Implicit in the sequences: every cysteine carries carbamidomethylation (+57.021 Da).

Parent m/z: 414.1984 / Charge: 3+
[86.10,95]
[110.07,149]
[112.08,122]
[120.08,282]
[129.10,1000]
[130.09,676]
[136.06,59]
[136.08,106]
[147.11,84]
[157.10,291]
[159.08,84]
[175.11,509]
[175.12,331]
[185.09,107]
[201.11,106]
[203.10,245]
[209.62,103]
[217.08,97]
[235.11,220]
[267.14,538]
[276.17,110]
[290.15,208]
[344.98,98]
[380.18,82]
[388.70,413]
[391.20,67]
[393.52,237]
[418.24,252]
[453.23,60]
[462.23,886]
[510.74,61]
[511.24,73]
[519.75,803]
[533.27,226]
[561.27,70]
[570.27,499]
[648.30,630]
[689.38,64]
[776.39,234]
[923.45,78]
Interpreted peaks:
175.12  y1
290.15  y2
418.24  y3
209.62  y3^2+
533.27  y4
267.14  y4^2+
648.30  y5
776.39  y6
388.70  y6^2+
923.45  y7
462.23  y7^2+
519.75  y8^2+
570.27  y9^2+
203.10  b2
201.11  y3-NH3^2+
380.18  y6-NH3^2+
453.23  y7-H2O^2+
510.74  y8-H2O^2+
511.24  y8-NH3^2+
561.27  y9-H2O^2+
185.09  b2-H2O
175.11  a2
217.08  int TD
276.17  int FK
391.20  int DFK
120.08  imm. F
Assignment: TTDFKDDKDR (confidence 99%)
PTMs: none
Chemical formula: C51H81N15O21
Share of listed intensity explained: 68%
Bond coverage: 9 of 9
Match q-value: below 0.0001
Organism: Staphylococcus aureus
Precursor neutral mass: 1239.573 Da
Stretches of unproven order: none

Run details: The analysed material came from Staphylococcus aureus. Sample details: material: cytoplasmic proteins; method: label-free nanoLC-MS/MS. The peptides come from proteins digested with trypsin.